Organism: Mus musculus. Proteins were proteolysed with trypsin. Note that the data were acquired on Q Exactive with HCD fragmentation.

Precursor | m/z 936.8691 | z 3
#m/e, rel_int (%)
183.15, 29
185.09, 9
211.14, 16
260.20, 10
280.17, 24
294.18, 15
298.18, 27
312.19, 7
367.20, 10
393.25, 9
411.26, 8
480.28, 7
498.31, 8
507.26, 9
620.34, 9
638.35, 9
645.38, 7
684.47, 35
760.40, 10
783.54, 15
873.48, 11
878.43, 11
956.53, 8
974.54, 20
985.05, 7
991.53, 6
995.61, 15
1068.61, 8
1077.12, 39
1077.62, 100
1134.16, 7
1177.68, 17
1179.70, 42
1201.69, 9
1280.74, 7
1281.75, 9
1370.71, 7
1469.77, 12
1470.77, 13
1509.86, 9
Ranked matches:
1) ASSPISLPPVTHLDLTPSPDVPLTILK (highly likely)
PTMs: none
Formula: C129H214N30O39
Intensity explained: 45%
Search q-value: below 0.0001
Source protein: Legumain (Lgmn, O89017)
Peak identities: 1179.70 y11, 1077.12 y20²⁺, 684.47 y6, 298.18 internal SPI, 280.17 internal SPI-H2O, 995.61 y9, 783.54 y7, 294.18 internal PPV, 260.20 y2, 1281.75 y12 isotope, 638.35 b7-H2O, 411.26 internal PISL, 1068.61 y20-NH3²⁺, 498.31 y9²⁺, 645.38 internal PPVTHL, 1280.74 y12, 312.19 internal LTP